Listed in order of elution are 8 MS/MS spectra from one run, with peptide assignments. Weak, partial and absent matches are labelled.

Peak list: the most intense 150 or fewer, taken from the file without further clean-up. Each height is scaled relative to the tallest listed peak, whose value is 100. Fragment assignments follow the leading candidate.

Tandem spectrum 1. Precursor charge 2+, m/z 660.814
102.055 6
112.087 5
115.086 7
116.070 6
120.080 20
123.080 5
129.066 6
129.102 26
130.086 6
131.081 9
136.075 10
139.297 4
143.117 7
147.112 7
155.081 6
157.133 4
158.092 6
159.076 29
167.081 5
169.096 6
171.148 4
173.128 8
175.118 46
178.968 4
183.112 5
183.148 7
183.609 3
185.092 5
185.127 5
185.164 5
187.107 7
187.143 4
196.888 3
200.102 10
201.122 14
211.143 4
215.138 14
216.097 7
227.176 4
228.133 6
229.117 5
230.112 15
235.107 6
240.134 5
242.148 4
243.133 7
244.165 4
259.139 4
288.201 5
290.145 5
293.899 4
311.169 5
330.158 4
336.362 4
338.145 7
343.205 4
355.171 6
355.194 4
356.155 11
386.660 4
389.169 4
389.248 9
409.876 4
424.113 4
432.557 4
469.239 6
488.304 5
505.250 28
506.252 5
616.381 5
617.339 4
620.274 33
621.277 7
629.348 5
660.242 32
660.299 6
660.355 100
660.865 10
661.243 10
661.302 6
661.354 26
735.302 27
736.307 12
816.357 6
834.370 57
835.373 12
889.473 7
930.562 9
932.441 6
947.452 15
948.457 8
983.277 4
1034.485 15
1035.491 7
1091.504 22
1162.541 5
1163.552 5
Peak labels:
y1 +R	175.12
y4 +GSW	505.25
y5 +N(deam)	620.27
y6 +D	735.30
y7 +V	834.37
y8 +I	947.45
y9 +S	1034.49
y10 +G	1091.50
y11 +A	1162.54
b2 +SA	159.08
b3 +A	230.11
y1-NH3	158.09
b5-H2O	356.16
b6-H2O	469.24
a2	131.08
int(AG)	129.07
int(SI-CO)	173.13
int(SI-H2O)	183.11
int(AAG)	200.10
int(SI)	201.12
int(AGS)	216.10
Imm-R-NH3	112.09
y4 13C	506.25
y5 13C	621.28
y6 13C	736.31
y7 13C	835.37
y8 13C	948.46
y9 13C	1035.49
y11 13C	1163.55
Likeliest peptide: SAAGSIVDN(deam)GSWR
Confidence in the match: 99%

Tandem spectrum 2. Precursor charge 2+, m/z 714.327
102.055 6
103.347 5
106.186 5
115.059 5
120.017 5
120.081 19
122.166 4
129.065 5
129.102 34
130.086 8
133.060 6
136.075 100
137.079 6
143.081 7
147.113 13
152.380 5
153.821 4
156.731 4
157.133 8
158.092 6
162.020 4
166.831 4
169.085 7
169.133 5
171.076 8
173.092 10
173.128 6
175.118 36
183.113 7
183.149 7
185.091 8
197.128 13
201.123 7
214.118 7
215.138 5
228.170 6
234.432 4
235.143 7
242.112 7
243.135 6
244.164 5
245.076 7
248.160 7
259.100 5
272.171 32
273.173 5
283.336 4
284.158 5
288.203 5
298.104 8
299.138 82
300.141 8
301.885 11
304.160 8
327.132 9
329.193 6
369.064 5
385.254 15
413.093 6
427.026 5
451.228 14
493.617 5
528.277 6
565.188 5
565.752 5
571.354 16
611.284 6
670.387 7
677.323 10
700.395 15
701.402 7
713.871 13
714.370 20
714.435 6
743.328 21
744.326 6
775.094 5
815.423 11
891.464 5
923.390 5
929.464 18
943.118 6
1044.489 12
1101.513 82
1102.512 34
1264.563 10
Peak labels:
y1 +R	175.12
y2 +P	272.17
y3 +L	385.25
y5 +SV	571.35
y6 +E	700.40
y7 +D	815.42
y8 +N	929.46
y9 +D	1044.49
y10 +G	1101.51
y11 +Y	1264.56
b2 +YY	327.13
y1-NH3	158.09
a2	299.14
int(DE)	245.08
Imm-E	102.06
Imm-Y	136.08
Imm-Y 13C	137.08
y2 13C	273.17
a2 13C	300.14
y6 13C	701.40
y10 13C	1102.51
Likeliest peptide: YYGDNDESVLPR
Confidence in the match: 75%

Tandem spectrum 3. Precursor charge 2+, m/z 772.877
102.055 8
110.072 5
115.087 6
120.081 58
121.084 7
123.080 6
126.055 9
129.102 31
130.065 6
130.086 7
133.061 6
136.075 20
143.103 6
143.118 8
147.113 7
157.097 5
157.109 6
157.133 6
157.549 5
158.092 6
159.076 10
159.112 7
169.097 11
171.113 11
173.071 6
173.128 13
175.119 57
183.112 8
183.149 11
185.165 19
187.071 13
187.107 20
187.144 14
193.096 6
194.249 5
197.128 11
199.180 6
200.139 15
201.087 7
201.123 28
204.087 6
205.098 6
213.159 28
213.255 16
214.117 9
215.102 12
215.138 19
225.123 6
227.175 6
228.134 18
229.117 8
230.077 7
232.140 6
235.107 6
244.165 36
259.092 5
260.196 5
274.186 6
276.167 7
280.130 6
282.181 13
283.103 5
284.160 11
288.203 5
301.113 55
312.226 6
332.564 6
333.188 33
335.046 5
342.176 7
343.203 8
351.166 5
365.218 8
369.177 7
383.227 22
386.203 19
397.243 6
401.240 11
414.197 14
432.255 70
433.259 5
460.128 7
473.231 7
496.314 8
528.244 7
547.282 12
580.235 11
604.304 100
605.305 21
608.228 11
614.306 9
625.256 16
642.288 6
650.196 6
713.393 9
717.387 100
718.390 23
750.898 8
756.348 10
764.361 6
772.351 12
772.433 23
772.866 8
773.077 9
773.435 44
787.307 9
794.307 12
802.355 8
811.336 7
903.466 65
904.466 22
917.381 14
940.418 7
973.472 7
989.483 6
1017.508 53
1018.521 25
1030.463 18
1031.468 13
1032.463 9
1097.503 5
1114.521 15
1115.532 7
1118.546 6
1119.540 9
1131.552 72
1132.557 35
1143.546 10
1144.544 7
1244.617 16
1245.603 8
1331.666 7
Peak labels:
y1 +R	175.12
y2 +T	276.17
y3 +G	333.19
y4 +V	432.26
y5 +D	547.28
y6 +G	604.30
y7 +L	717.39
y8 +W	903.47
y9 +N	1017.51
y10 +N	1131.55
b2 +AD	187.07
b3 +N	301.11
b4 +L	414.20
b5 +N	528.24
b6 +N	642.29
y1-H2O	157.11
y1-NH3	158.09
y10-NH3	1114.52
y11-NH3++	614.31
b3-H2O	283.10
b6-NH3	625.26
b7-NH3	811.34
a2	159.08
a4	386.20
precursor-NH3++	764.36
int(VG-CO)	129.10
int(LG-CO)	143.12
int(VG)	157.10
int(LG)	171.11
int(DV-CO)	187.11
int(NL-CO)	200.14
int(DV)	215.10
int(NL)	228.13
int(DN)	230.08
int(NLN)	342.18
y4 13C	433.26
y6 13C	605.31
y7 13C	718.39
y8 13C	904.47
y10-NH3 13C	1115.53
y10 13C	1132.56
Likeliest peptide: ADNLNNWLGDVGTR
Confidence in the match: 75%

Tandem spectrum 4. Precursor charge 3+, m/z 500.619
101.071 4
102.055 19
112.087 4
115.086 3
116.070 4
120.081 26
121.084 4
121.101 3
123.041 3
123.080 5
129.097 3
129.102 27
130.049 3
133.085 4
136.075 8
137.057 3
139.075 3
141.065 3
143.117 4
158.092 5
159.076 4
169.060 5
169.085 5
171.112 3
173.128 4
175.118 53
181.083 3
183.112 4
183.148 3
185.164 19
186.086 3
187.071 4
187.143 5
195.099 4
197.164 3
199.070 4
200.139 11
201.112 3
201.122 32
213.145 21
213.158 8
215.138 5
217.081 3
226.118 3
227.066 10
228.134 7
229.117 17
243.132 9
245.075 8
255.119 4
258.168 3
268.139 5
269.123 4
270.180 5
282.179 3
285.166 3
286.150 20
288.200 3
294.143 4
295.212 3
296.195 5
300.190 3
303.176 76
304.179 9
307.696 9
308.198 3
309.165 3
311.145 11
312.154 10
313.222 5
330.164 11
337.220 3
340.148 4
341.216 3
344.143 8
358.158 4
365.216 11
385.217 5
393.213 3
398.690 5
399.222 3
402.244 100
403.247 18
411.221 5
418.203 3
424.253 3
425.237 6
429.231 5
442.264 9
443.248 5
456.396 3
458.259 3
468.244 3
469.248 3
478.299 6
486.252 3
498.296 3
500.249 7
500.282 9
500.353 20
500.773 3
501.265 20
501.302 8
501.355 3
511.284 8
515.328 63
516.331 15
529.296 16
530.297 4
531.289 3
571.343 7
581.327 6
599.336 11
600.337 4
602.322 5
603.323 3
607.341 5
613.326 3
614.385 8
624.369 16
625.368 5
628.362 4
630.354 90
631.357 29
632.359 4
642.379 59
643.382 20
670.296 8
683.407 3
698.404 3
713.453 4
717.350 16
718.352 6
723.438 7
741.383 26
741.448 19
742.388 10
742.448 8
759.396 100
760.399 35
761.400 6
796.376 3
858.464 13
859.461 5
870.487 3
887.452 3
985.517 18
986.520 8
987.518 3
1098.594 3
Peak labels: no ion series assigned
Likeliest peptide: no peptide assigned

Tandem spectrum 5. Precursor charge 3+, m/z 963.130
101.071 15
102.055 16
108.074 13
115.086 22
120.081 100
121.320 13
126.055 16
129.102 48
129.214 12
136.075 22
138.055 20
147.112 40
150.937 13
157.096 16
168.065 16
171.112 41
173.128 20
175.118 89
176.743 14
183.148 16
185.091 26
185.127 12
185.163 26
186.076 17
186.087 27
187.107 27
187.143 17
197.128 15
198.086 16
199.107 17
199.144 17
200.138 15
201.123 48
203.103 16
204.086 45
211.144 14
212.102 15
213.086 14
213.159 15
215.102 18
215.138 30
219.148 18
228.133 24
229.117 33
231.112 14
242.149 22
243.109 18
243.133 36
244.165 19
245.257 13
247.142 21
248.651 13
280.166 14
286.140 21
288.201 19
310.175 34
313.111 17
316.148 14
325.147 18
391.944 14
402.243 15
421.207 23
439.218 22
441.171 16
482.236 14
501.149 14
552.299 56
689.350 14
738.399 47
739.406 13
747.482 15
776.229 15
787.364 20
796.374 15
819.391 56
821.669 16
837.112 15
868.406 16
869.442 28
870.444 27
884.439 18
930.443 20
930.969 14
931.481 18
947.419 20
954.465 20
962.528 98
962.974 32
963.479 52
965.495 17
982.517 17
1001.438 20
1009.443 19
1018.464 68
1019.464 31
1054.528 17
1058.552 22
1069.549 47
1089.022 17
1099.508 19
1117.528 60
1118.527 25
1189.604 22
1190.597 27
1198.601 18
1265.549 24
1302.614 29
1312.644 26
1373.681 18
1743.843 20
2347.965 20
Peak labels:
y1 +K	147.11
y2 +Y	310.18
y3 +E	439.22
y4 +I	552.30
y6 +SV	738.40
y7 +M	869.44
y8 +L	982.52
y9 +S	1069.55
y10 +E	1198.60
y11 +N	1312.64
b2 +EL	243.13
b8	947.42
b9 +A	1018.46
b10 +V	1117.53
b12 +GQ	1302.61
y1-H2O	129.10
y3-H2O	421.21
y8-NH3	965.50
b9-CH4SO	954.47
b10-H2O	1099.51
a1	102.06
a2	215.14
int(AVG)	228.13
int(GQG)	243.11
Imm-Q	101.07
Imm-Y	136.08
y6 13C	739.41
y7 13C	870.44
b9 13C	1019.46
b10 13C	1118.53
Likeliest peptide: ELGM(ox)HSYLAVGQGSQNESLMSVIEYK as its M+1 isotope
Confidence in the match: 95%
Runners-up: ELGMH(ox)SYLAVGQGSQNESLMSVIEYK as its M+1 isotope [5%]
Too few site-determining ions to place the modification firmly.

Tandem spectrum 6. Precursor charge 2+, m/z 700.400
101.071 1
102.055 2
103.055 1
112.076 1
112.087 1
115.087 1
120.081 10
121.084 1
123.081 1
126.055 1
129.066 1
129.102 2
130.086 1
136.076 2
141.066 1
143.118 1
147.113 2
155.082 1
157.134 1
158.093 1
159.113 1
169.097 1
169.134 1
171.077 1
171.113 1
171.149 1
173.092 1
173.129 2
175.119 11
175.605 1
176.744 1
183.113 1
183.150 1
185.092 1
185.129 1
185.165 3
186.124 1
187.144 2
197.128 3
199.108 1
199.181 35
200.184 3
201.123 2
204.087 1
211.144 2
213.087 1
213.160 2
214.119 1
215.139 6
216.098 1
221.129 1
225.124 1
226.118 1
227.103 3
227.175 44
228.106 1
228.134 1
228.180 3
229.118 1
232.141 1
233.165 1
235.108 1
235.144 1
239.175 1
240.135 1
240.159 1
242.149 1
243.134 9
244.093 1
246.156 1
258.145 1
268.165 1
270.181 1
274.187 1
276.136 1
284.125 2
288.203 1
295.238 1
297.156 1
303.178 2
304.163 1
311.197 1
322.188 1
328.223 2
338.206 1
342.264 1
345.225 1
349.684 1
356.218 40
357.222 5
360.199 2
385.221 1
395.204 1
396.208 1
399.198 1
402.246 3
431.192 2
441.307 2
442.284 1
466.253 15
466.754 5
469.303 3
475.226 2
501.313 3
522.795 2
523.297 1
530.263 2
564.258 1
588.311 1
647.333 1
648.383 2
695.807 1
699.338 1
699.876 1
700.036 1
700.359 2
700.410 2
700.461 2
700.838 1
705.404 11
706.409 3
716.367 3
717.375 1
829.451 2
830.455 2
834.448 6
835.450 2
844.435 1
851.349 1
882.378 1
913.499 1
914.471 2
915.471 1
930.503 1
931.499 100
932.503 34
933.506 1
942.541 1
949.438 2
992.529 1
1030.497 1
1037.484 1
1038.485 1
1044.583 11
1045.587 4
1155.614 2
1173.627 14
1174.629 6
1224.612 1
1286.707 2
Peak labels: no ion series assigned
Likeliest peptide: no reliable match

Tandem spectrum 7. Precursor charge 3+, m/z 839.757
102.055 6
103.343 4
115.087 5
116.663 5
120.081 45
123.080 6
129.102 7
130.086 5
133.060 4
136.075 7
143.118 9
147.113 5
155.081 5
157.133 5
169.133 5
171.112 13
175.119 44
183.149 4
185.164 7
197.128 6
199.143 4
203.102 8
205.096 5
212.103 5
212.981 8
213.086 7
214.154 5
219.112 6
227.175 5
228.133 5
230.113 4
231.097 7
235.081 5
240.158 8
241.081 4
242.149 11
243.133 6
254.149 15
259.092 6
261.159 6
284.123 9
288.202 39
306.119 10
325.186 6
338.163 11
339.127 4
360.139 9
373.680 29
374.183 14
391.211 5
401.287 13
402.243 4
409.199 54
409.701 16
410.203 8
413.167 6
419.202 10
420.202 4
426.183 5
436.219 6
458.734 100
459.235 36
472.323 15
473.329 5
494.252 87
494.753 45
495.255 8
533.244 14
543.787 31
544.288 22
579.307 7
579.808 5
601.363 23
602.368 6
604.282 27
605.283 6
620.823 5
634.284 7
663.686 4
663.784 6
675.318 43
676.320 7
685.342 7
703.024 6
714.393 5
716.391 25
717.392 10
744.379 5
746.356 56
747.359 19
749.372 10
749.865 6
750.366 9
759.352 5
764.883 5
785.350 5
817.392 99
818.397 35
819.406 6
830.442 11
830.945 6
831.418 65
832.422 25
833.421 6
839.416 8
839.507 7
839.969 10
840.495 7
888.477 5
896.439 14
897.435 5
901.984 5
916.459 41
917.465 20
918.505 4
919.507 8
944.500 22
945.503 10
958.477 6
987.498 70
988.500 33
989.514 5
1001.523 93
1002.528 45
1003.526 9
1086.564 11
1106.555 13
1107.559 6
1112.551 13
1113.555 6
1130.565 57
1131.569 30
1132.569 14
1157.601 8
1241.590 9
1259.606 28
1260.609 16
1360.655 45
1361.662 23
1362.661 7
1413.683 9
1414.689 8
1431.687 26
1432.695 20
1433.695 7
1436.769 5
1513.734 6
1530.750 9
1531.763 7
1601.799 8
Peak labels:
y1 +R	175.12
y2 +L	288.20
y3 +I	401.29
y4 +A	472.32
y5 +E	601.36
y6 +D	716.39
y7 +D	831.42
y8 +I	944.50
y9 +G	1001.52
y10 +E	1130.57
y11 +E	1259.61
y12 +T	1360.66
y13 +A	1431.69
y14 +V	1530.75
y15 +A	1601.80
b2 +HN(-nh3)	235.08
b3 +A	306.12
b4 +L	419.20
b5 +N	533.24
b6 +A	604.28
b7 +A	675.32
b7++	338.16
b8 +A	746.36
b8++	373.68
b9 +A	817.39
b9++	409.20
b10 +V	916.46
b10++	458.73
b11 +A	987.50
b11++	494.25
b12 +V	1086.56
b12++	543.79
b13 +A	1157.60
b13++	579.31
y10-H2O	1112.55
y11-H2O	1241.59
y13-H2O	1413.68
y14-NH3	1513.73
b14-H2O++	620.82
b15-H2O++	685.34
b16-H2O++	749.87
a4	391.21
int(AV-CO)	143.12
int(AV)	171.11
int(TE-CO)	203.10
int(TE-H2O)	213.09
int(IL)	227.18
int(LN)	228.13
int(TE)	231.10
int(EE-H2O)	241.08
int(AAV)	242.15
int(EE)	259.09
int(TEE)	360.14
Imm-E	102.06
b8++ 13C	374.18
b9++ 13C	409.70
b9++ 13C2	410.20
b4 13C	420.20
b10++ 13C	459.24
y4 13C	473.33
b11++ 13C	494.75
b11++ 13C2	495.26
b12++ 13C	544.29
b13++ 13C	579.81
y5 13C	602.37
b6 13C	605.28
b7 13C	676.32
y6 13C	717.39
b8 13C	747.36
b16-H2O++ 13C	750.37
b9 13C	818.40
b9 13C2	819.41
y7 13C	832.42
y7 13C2	833.42
b10 13C	917.47
y8 13C	945.50
b11 13C	988.50
y9 13C	1002.53
y9 13C2	1003.53
y10-H2O 13C	1113.56
y10 13C	1131.57
y10 13C2	1132.57
y11 13C	1260.61
y12 13C	1361.66
y12 13C2	1362.66
y13-H2O 13C	1414.69
y13 13C	1432.70
y13 13C2	1433.70
y14 13C	1531.76
Likeliest peptide: HN(-nh3)ALNAAAAVAVATEEGIDDEAILR
Confidence in the match: 70%

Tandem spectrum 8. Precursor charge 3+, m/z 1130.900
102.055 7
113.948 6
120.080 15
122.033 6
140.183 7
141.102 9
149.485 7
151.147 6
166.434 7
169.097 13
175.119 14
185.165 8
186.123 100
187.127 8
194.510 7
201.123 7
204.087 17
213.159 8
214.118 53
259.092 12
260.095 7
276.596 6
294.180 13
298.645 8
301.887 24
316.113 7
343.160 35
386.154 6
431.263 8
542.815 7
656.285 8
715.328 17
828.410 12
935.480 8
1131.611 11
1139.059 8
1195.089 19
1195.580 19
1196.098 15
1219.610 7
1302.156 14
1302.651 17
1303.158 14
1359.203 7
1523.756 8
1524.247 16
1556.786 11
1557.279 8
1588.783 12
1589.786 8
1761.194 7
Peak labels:
y2 +FK	294.18
y5 +YEE	715.33
y6 +I	828.41
y21++	1195.09
y23++ +TI	1302.16
y28++	1523.76
b2 +NV	214.12
b3 +E	343.16
a2	186.12
int(VI-CO)	185.17
int(SL)	201.12
int(VI)	213.16
int(EE)	259.09
int(EEG)	316.11
Imm-E	102.06
Imm-F	120.08
a2 13C	187.13
y23++ 13C	1302.65
y23++ 13C2	1303.16
y28++ 13C	1524.25
Likeliest peptide: NVEEGGSLTIIATALIDTGSKM(ox)DEVIYEEFK as its M+2 isotope
Confidence in the match: 60%

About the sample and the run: Protease used: trypsin. Mass spectrometer used: Q Exactive HF.